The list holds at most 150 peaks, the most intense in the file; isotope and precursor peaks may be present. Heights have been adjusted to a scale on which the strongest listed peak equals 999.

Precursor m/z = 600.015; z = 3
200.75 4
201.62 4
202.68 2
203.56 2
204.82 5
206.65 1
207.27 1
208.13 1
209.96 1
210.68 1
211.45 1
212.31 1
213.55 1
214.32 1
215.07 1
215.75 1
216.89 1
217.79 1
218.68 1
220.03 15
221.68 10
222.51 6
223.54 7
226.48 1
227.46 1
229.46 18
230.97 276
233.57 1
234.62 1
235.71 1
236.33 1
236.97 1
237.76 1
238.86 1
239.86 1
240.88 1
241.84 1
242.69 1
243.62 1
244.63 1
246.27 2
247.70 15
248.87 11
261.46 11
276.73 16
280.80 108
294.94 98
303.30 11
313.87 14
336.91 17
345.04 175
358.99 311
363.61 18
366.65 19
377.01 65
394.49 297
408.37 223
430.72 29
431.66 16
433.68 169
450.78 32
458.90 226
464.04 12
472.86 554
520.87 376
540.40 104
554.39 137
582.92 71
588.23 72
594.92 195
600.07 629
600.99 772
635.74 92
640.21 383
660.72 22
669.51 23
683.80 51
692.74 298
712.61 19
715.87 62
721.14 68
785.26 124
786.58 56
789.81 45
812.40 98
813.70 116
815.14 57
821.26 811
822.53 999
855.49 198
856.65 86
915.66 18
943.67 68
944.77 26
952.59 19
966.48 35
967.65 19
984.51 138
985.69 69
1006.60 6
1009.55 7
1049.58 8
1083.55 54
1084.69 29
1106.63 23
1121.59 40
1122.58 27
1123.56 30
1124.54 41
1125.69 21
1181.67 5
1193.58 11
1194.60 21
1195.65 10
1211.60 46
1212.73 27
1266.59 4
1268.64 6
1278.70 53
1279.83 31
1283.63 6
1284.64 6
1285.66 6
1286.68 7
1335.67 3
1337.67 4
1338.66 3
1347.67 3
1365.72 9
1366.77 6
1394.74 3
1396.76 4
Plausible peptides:
#1 [+229.1629]-K[+229.1629]QVEYGDSGK[+229.1629]: secure
Theoretical neutral mass: 1797.0241 Da | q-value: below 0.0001 | Source protein: Chloride channel accessory 4B (Clca4b, Q3UW98) | Observed mass: 1797.023 Da
Peak identities:
- 433.68: y(2)
- 635.74: y(4)
- 640.21: b(7)^2+
- 683.80: b(8)^2+
- 692.74: y(5)
- 715.87: b(2)
- 855.49: y(6)
- 856.65: y(6) isotope
- 943.67: b(4)
- 944.77: b(4) isotope
- 984.51: y(7)
- 985.69: y(7) isotope
- 1083.55: y(8)
- 1084.69: y(8) isotope
- 1106.63: b(5)
- 1211.60: y(9)
- 1212.73: y(9) isotope
- 1278.70: b(7)
- 1279.83: b(7) isotope

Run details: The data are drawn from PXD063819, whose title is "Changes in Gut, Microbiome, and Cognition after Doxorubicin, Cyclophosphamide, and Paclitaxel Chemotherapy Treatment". Organism: Mus musculus. Proteolysis: trypsin. MS instrument: Orbitrap Eclipse. Expect fragment mass errors of up to 0.5 m/z.